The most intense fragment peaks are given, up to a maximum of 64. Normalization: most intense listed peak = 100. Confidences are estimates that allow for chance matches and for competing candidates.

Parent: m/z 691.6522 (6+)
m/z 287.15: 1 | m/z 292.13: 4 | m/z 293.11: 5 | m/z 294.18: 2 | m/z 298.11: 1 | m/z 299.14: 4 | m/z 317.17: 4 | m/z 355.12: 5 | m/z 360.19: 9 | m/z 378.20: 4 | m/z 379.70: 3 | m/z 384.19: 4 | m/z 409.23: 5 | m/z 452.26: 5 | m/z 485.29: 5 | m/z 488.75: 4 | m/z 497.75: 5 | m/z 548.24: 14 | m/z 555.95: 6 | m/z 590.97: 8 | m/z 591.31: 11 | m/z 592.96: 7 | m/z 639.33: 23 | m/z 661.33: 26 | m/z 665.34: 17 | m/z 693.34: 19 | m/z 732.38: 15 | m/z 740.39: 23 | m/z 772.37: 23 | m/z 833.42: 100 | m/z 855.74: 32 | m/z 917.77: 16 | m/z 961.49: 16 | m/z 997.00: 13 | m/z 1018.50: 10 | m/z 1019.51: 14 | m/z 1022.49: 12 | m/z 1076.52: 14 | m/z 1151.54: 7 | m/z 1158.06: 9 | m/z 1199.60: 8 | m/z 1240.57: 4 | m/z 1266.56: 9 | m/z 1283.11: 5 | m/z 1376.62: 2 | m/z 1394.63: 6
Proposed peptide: FEDRIPTYEDQWSYYDDKQPYQPRPFENQHPR - fairly confident
Elemental formula: C188H258N50O58
Error: -1.9 ppm
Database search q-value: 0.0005
Protein match: Tight junction protein 1 (Tjp1, P39447)
Position in protein: 1080-1111
Species: Mus musculus
Fragment matches:
int(YQ)	292.13
int(YE)	293.11
b6^2+	379.70
y3	409.23
b4	548.24
y13^3+	555.95
y10^2+	639.33
b5	661.33
y18^3+	772.37
y13^2+	833.42
y20^3+	855.74
y21^3+	917.77
y15^2+	961.49
b8	1022.49
y17^2+	1076.52
b9	1151.54
y18^2+	1158.06
b10	1266.56
y20^2+	1283.11
b11-H2O	1376.62
b11	1394.63

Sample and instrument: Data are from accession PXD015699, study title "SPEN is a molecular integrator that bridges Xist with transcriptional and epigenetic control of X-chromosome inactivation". This sample is of Mus musculus origin. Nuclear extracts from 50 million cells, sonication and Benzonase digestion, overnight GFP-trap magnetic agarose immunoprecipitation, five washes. Conditions of this sample: material: nuclear extract; extract: GFP-trap immunoprecipitate. Enzyme used for proteolysis: trypsin. The instrument was Q Exactive HF-X, and the fragmentation method was HCD.